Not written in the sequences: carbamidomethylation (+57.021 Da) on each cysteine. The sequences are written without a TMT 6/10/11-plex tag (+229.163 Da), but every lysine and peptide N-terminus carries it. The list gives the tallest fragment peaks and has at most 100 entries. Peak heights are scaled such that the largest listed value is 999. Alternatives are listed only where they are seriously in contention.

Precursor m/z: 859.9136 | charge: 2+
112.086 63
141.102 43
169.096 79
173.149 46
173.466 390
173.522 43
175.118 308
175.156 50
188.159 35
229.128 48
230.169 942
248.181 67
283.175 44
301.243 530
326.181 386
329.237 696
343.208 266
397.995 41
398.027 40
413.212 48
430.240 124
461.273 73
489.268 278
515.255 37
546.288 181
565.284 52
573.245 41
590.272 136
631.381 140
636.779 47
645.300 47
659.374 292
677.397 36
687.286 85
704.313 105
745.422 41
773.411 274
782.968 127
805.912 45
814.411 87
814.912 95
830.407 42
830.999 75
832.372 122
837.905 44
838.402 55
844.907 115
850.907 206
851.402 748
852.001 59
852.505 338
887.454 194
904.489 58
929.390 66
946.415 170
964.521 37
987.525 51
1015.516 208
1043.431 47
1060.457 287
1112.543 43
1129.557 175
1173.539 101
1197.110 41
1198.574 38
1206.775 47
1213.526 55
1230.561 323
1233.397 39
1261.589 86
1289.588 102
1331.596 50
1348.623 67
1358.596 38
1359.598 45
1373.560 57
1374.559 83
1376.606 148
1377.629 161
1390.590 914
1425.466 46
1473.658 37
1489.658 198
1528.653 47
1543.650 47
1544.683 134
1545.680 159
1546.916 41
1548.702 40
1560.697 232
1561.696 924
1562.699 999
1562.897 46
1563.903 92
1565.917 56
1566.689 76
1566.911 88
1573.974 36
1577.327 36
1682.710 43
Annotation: y1 +R (175.118); y3 +PA (343.208); y4 +S (430.240); y5 +C (590.272); y6 +N (704.313); y7 +Q (832.372); y8 +N (946.415); y9 +N (1060.457); y10 +L (1173.539); y11 +G (1230.561); y12 +C (1390.590); b1 +V (329.237); b2 +C (489.268); b3 +G (546.288); b4 +L (659.374); b5 +N (773.411); b6 +N (887.454); b7 +Q (1015.516); b8 +N (1129.557); b9 +C (1289.588); b11 +SP (1473.658); y2-NH3 (229.128); y3-NH3 (326.181); y4-NH3 (413.212); y5-NH3 (573.245); y6-NH3 (687.286); y8-NH3 (929.390); y9-NH3 (1043.431); y11-NH3 (1213.526); y12-NH3 (1373.560); b8-NH3 (1112.543); b10-NH3 (1359.598); a1 (301.243); a2 (461.273); a4 (631.381); a5 (745.422); a7 (987.525); a9 (1261.589); precursor-H2O++ (850.907); precursor-NH3++ (851.402); PA-CO internal (141.102); PA internal (169.096); imm R-NH3 (112.086); whole tag (230.169); y12-NH3 isotope (1374.559)
Best match: VCGLNNQNCSPAR (99%)
Molecular formula: C65[13C]4H116N23[15N]O23S2 | Calculated mass: 1717.8191 Da | Precursor mass error: -3.8 ppm | Share of listed intensity explained: 60% | Bonds covered: 12 of 12 | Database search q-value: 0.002 | Source protein: Uncharacterized protein (CTHT_0015110, G0S1W9) | Organism: Chaetomium thermophilum | Measured neutral mass: 1717.813 Da | Order not fixed by the main ion series: none

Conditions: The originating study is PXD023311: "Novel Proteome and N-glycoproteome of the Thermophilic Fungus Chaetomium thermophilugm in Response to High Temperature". Sample from Thermochaetoides thermophila. Digest: trypsin. The instrument in this experiment was Q Exactive Plus; ions were fragmented by HCD.